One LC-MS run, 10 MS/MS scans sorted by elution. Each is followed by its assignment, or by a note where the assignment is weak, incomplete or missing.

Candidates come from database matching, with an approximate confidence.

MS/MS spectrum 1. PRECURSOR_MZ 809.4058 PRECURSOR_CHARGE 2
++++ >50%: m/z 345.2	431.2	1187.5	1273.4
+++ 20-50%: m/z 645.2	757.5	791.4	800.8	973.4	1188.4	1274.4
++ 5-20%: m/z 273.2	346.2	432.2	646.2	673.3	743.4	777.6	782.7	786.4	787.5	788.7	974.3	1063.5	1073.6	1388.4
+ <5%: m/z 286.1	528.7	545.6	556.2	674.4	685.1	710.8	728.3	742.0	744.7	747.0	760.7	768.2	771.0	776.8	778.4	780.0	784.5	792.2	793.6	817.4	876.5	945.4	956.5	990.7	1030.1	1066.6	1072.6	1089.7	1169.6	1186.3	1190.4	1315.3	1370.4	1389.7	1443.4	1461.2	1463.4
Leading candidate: (tmt)-N(deam)SLQQGDVDGAQR
Estimated confidence: 0.99
Chemical formula: C62[13C]4H109N20[15N]O26 | Theoretical neutral mass: 1616.7957 Da | Stretches of unproven order: L3-Q4, G6-D7, G10-R13
Annotated peaks: 1273.4 [y12], 1187.5 [b9], 345.2 [b1], 431.2 [y4], 973.4 [b7], 1274.4 [y12 M+1], 645.2 [y6], 1188.4 [b9 M+1], 974.3 [b7 M+1], 432.2 [b2], 673.3 [b4], 646.2 [y6 M+1], 1072.6 [b8], 817.4 [y8], 286.1 [y2-NH3], 674.4 [b4 M+1], 784.5 [b5-NH3]

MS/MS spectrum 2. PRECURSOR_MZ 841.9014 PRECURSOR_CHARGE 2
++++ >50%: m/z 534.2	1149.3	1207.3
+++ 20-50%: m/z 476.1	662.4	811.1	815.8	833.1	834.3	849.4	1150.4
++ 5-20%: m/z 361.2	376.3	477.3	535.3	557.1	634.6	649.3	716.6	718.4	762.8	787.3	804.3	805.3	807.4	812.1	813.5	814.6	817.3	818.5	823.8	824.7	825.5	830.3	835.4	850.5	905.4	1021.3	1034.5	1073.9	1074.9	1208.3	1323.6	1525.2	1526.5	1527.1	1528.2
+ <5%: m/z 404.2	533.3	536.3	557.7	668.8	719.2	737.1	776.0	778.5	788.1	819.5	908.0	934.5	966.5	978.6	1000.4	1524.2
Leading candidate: (tmt)-MDGEGN(deam)AEDGTK(tmt)
Estimated confidence: 0.99
Chemical formula: C62[13C]8H113N15[15N]2O28S | Theoretical neutral mass: 1681.7871 Da | Protein's organism: Mus musculus | Stretches of unproven order: G10-T11
Annotated peaks: 534.2 [y3], 1149.3 [b9], 1207.3 [y10], 476.1 [b2], 834.3 [b6], 849.4 [y6], 833.1 [precursor-H2O 2+], 662.4 [b4], 1208.3 [y10 M+1], 1021.3 [y8], 535.3 [y3 M+1], 649.3 [y4], 376.3 [y1], 361.2 [b1], 835.4 [b6 M+1], 817.3 [b6-NH3], 850.5 [y6 M+1], 905.4 [b7], 1034.5 [b8], 719.2 [b5], 778.5 [y5], 533.3 [b3]

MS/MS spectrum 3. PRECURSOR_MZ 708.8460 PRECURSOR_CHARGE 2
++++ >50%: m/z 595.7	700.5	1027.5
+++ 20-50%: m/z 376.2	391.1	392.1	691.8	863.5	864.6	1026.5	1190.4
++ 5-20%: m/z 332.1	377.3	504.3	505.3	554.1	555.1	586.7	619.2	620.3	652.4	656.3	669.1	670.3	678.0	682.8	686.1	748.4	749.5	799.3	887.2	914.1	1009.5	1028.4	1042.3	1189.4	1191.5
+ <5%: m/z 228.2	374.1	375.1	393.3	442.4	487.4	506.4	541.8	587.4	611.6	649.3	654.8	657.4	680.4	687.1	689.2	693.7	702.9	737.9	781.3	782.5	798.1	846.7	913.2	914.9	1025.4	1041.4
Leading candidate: NLYYDEDQK(tmt)
Estimated confidence: 0.99
Chemical formula: C60[13C]4H94N13[15N]O22 | Theoretical neutral mass: 1415.6772 Da | Stretches of unproven order: N1-L2
Annotated peaks: 595.7 [y7 2+], 391.1 [b3], 1026.5 [y6], 863.5 [y5], 376.2 [y1], 504.3 [y2], 619.2 [y3], 1189.4 [y7], 377.3 [y1 M+1], 748.4 [y4], 554.1 [b4], 1009.5 [y6-NH3], 669.1 [b5], 798.1 [b6], 913.2 [b7], 1041.4 [b8], 228.2 [b2], 374.1 [b3-NH3], 781.3 [b6-NH3]

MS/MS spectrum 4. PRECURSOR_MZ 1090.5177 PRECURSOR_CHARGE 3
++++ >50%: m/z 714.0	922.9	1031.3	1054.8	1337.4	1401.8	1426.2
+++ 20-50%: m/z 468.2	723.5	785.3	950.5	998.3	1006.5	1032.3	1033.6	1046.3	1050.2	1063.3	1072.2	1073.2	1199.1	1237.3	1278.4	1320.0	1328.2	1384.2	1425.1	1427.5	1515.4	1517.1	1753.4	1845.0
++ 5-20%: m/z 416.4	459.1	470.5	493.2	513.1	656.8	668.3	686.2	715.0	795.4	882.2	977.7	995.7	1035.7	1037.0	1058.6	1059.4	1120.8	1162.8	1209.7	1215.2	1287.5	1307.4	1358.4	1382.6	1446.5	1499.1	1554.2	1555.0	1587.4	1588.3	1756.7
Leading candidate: (tmt)-AEN(deam)GLSTEPSSAAAAQEPDDSSAGQAEPVPR
Estimated confidence: 0.70
Annotated peaks: 1337.4 [b26 2+], 922.9 [b17 2+], 1401.8 [b27 2+], 468.2 [y4], 1237.3 [b24 2+], 1278.4 [y26 2+], 1328.2 [b26-H2O 2+ or y13], 785.3 [b6-NH3 or b15-H2O 2+], 1427.5 [b13-H2O], 1845.0 [b17], 668.3 [y6]

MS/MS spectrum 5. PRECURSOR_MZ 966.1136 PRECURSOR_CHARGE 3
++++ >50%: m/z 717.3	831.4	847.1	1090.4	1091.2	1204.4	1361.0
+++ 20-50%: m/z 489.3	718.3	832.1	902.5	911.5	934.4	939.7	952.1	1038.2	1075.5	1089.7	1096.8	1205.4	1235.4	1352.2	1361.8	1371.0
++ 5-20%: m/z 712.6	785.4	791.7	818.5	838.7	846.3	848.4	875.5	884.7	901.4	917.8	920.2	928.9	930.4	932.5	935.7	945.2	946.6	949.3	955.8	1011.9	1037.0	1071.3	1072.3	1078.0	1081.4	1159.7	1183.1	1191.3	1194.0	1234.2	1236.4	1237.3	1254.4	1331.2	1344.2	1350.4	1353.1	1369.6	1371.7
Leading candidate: (tmt)-GSDLDTQEEGERDSLC(cam)GLGN(deam)GSVDR
Estimated confidence: 0.80
Annotated peaks: 1204.4 [y22 2+ or b9], 717.3 [b5], 1090.4 [y20 2+], 847.1 [y16 2+], 831.4 [b13 2+], 1235.4 [y12], 1361.8 [b24 2+], 1096.8 [b18 2+], 718.3 [b5 M+1], 1075.5 [b8], 489.3 [b3], 911.5 [y17 2+], 946.6 [b7], 875.5 [y9], 1236.4 [y12 M+1]

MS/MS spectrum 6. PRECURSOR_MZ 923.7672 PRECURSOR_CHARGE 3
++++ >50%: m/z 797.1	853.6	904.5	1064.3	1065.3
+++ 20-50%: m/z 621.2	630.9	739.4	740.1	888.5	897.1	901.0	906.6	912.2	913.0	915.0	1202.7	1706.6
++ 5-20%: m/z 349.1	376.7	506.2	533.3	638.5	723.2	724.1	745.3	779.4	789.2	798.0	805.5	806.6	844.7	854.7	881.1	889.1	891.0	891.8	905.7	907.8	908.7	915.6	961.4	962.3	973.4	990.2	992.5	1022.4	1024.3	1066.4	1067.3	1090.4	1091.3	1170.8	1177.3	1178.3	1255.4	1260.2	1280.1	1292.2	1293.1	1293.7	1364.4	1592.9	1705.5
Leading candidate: (tmt)-EFDPSGVESTQADLPN(deam)ESSSLSSR
Estimated confidence: 0.85
Chemical formula: C112[13C]4H182N29[15N]O48 | Theoretical neutral mass: 2768.2827 Da | Protein's organism: Mus musculus | Stretches of unproven order: E1-F2, P4-S5, G6-V7, S9-A12, D13-L14, P15-E17, S18-L21, S22-R24
Annotated peaks: 1064.3 [y10], 853.6 [b14 2+], 1065.3 [y10 M+1], 904.5 [y17 2+], 797.1 [y15 2+ or b13 2+], 739.4 [b12 2+], 621.2 [b3], 961.4 [b7], 1090.4 [b8], 723.2 [y7], 349.1 [y3], 1177.3 [y11 or b9], 805.5 [b5], 1024.3 [b17 2+], 1592.9 [y15 or b13], 1091.3 [b8 M+1], 638.5 [y12-NH3 2+], 506.2 [b2]

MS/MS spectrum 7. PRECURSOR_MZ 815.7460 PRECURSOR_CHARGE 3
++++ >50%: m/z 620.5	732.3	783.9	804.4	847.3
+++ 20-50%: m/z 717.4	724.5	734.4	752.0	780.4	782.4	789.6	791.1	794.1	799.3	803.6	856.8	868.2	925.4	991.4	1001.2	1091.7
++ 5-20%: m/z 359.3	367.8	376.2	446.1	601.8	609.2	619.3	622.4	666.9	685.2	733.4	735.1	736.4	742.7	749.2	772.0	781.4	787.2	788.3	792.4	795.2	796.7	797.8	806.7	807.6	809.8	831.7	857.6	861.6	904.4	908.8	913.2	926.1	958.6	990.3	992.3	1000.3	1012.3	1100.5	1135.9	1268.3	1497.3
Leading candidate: (tmt)-SSSQIPEGFGLTSGGSN(deam)YSLAR
Estimated confidence: 0.90
Chemical formula: C102[13C]4H166N27[15N]O38 | Theoretical neutral mass: 2444.2022 Da | Stretches of unproven order: S1-Q4, P6-E7, G8-L11, G15-S16
Annotated peaks: 732.3 [b5], 752.0 [b13-H2O 2+], 925.4 [y9], 717.4 [b12 2+], 789.6 [b14 2+], 991.4 [b18-H2O 2+], 780.4 [b14-H2O 2+], 724.5 [y6], 868.2 [y8], 666.9 [b11 2+], 809.8 [precursor-H2O 3+], 446.1 [y4], 733.4 [b5 M+1], 861.6 [b16 2+], 1012.3 [y10], 1135.9 [b21 2+], 1000.3 [b18 2+], 958.6 [b7], 609.2 [y5], 1100.5 [b20 2+], 619.3 [b4], 376.2 [a2], 359.3 [y3]

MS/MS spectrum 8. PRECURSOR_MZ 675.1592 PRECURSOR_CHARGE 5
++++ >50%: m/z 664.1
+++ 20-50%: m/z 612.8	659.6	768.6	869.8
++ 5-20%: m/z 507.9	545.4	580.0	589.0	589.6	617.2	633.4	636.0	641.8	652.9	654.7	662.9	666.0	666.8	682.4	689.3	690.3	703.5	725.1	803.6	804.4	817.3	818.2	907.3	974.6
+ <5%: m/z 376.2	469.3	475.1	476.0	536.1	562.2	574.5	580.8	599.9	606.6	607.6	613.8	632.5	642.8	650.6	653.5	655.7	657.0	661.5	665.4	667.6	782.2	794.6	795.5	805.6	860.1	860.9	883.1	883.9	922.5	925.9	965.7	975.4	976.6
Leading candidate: (tmt)-AVSEVVRPASTPPIMASAIK(tmt)DEDDEER picked at isotope +1
Estimated confidence: 0.99
Chemical formula: C138[13C]8H242N36[15N]2O50S | Theoretical neutral mass: 3369.7492 Da | Protein's organism: Mus musculus | Stretches of unproven order: A1-T11, P12-I14, I19-K20, D21-R27
Annotated peaks: 664.1 [b11 2+], 768.6 [y11 2+], 869.8 [y13 2+], 689.3 [y9 2+], 725.1 [y10 2+], 804.4 [y12 2+], 907.3 [y7], 469.3 [b3-H2O], 883.1 [b15 2+]

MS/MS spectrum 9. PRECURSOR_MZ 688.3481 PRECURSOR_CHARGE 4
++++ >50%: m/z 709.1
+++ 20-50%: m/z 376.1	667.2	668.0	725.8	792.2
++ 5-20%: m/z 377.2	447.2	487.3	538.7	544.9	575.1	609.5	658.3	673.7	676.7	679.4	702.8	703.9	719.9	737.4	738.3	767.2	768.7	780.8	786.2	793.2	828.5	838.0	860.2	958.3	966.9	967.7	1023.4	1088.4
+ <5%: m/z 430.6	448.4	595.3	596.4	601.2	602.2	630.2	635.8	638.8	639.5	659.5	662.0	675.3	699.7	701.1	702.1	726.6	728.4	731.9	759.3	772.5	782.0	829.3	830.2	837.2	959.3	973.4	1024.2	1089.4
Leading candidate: (tmt)-DQEEELDEQAGSIQMLEQAK(tmt) picked at isotope +1
Estimated confidence: 0.99
Chemical formula: C109[13C]8H191N27[15N]2O44S | Theoretical neutral mass: 2748.3529 Da | Protein's organism: Mus musculus | Stretches of unproven order: D1-E3, I13-E17
Annotated peaks: 709.1 [b10 2+], 667.2 [y10 2+], 376.1 [y1], 447.2 [y2], 828.5 [b13-H2O 2+], 767.2 [y12 2+], 575.1 [y3], 780.8 [b12 2+], 377.2 [y1 M+1], 860.2 [b5], 658.3 [y10-H2O 2+], 487.3 [b6 2+], 737.4 [b11 2+], 702.8 [y11 2+], 1088.4 [b7], 973.4 [b6], 448.4 [y2 M+1], 1089.4 [b7 M+1], 602.2 [b3]

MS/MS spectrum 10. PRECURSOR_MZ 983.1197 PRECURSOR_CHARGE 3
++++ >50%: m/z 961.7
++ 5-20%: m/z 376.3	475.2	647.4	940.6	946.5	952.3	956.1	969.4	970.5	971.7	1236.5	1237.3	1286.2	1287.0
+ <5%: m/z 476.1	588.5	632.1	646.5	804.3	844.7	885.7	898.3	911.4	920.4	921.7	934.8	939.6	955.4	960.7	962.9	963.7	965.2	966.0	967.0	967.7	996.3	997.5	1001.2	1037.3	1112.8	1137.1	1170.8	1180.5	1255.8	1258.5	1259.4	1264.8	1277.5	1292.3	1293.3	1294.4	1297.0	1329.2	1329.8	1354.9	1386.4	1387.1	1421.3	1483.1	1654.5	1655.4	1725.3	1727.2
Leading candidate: (tmt)-GGGEDFEDTC(cam)GELEFQ(deam)NDEIVK(tmt)
Estimated confidence: 0.35
Other possibilities: (tmt)-GGGEDFEDTC(cam)GELEFQNDEIVK(tmt) picked at isotope +1 (0.20); (tmt)-GGGEDFEDTC(cam)GELEFQN(deam)DEIVK(tmt) (0.10)
Annotated peaks, assuming the first: 946.5 [y6], 1286.2 [b21 2+], 475.2 [y2], 376.3 [y1], 1180.5 [b19 2+]

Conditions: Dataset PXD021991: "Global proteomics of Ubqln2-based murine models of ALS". The study's record names Homo sapiens and Mus musculus. Recorded for this sample: material: hippocampus; tmt channels: Ubqln2 knockout and wild type littermates mixed; method: TMT10-plex SPS-MS3, Orbitrap Fusion; fraction: 4. Digest: trypsin. The fragments were produced by CID. Low-resolution MS/MS; allow 0.5 m/z on fragment masses.